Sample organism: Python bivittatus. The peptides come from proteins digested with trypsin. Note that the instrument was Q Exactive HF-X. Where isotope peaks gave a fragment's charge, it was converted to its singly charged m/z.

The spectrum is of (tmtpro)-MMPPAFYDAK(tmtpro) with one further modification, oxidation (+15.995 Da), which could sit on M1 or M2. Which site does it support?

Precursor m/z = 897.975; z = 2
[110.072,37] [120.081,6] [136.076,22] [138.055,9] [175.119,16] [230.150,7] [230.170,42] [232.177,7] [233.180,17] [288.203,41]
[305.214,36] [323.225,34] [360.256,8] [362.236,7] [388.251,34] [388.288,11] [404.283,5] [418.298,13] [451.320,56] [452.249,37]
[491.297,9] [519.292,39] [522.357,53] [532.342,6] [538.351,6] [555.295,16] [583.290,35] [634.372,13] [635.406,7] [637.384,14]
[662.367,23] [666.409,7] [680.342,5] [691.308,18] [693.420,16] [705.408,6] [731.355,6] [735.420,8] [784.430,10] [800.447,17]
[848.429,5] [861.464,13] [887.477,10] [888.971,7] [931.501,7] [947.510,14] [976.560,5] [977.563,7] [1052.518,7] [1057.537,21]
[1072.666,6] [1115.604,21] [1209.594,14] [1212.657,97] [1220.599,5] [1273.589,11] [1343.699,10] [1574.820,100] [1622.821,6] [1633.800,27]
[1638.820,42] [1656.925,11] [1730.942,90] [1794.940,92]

The site of modification is M1; the peptide is (tmtpro)-M(ox)MPPAFYDAK(tmtpro). Looking at b1 at 452.249 and y9 at 1343.699, the match is with M1, not with M2.

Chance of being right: 99%
Marked peaks:
120.081: imm(F)
136.076: imm(Y)
305.214: whole tag
451.320: y1
452.249: b1
519.292: b2-CH4SO
522.357: y2
555.295: a2
583.290: b2
637.384: y3
680.342: b3
691.308: internal PPAFYD
784.430: b5-CH4SO
800.447: y4
848.429: b5
888.971: precursor-H2O++
931.501: b6-CH4SO
947.510: y5
1115.604: y7
1209.594: b8-CH4SO
1212.657: y8
1273.589: b8
1343.699: y9
1794.940: precursor